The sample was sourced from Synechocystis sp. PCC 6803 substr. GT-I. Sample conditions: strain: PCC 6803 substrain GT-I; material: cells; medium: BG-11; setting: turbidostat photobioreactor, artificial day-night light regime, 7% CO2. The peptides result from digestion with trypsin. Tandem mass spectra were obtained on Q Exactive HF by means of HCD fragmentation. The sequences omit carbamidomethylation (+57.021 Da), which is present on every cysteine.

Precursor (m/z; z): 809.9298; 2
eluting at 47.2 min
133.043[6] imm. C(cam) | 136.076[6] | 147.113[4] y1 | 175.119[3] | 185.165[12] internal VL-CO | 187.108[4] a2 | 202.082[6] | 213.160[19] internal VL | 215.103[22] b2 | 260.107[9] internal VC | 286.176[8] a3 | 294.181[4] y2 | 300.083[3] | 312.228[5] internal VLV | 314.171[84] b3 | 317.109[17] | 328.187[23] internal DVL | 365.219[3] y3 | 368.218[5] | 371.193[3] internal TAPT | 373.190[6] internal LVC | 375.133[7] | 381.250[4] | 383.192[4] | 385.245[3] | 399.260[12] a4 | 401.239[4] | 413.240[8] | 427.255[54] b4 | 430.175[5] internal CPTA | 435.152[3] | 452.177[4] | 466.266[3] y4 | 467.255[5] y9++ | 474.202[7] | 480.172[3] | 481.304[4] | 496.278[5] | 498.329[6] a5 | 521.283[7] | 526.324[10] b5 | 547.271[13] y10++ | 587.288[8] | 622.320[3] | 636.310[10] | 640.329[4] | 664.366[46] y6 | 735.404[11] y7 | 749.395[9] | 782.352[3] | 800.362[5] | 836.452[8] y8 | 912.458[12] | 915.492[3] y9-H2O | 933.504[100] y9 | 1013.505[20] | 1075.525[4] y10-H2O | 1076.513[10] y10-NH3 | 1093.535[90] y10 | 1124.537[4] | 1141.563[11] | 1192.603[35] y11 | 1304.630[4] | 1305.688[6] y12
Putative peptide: VDVLVCPTAPTTAFK (0.99)
Modifications: only the fixed ones; Formula: C73H119N17O22S; Theoretical neutral mass: 1617.8436 Da; Precursor mass error: +0.9 ppm; Matched intensity: 77%; Bonds covered: 12 of 14; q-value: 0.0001; Observed mass: 1617.845 Da; Stretches of unproven order: V1-D2, P10-T11
Probably co-isolated: SNDYQTYLDFAQR (2+), giving y1 175.119, b2 202.082, b3 317.109, b4 480.172, y4 521.283, y5 636.310, y6 749.395, y7 912.458, y8 1013.505, y9 1141.563, y10 1304.630